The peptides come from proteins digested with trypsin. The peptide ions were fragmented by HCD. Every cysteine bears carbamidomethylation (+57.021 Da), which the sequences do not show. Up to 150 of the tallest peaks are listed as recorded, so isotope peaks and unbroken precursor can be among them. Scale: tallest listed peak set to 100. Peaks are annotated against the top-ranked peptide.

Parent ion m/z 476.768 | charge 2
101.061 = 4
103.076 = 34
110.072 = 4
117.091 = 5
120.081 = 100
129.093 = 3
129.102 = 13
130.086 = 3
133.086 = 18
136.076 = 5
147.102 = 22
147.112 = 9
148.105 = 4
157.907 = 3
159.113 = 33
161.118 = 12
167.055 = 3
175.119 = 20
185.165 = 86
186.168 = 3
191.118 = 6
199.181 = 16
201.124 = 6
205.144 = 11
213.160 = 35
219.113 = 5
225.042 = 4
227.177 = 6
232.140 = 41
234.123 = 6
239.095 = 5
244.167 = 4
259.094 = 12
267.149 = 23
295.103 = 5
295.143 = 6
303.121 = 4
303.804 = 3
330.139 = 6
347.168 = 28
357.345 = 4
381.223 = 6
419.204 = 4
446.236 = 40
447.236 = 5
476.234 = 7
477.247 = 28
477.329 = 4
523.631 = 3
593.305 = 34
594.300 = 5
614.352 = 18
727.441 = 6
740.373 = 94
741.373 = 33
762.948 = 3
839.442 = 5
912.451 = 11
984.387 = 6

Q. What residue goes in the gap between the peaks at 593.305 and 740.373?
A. That is a gap of 147.068, so it matches phenylalanine (F) (residue mass 147.068).

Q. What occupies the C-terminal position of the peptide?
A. Arginine [R].

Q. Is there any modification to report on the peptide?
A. Yes, this peptide has deamidation on N6.

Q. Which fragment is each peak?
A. 120.081 (immonium F); 175.119 (y1); 185.165 (a2); 186.168 (a2 isotope); 213.160 (b2); 232.140 (y2); 267.149 (int(FF-CO)); 295.143 (int(FF)); 330.139 (y3-NH3); 347.168 (y3); 446.236 (y4); 447.236 (y4 isotope); 593.305 (y5); 740.373 (y6); 741.373 (y6 isotope); 839.442 (y7)

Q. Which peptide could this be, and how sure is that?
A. LVFFVN(+0.98)GR (confidence 99%)

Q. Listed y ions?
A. y1, y2, y3, y4, y5, y6 and y7.

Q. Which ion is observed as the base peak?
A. The ion observed at m/z 120.081 is immonium F. It represents the immonium ion of phenylalanine.

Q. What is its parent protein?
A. Xanthine dehydrogenase/oxidase (XDH, P47989), residues 6 to 13.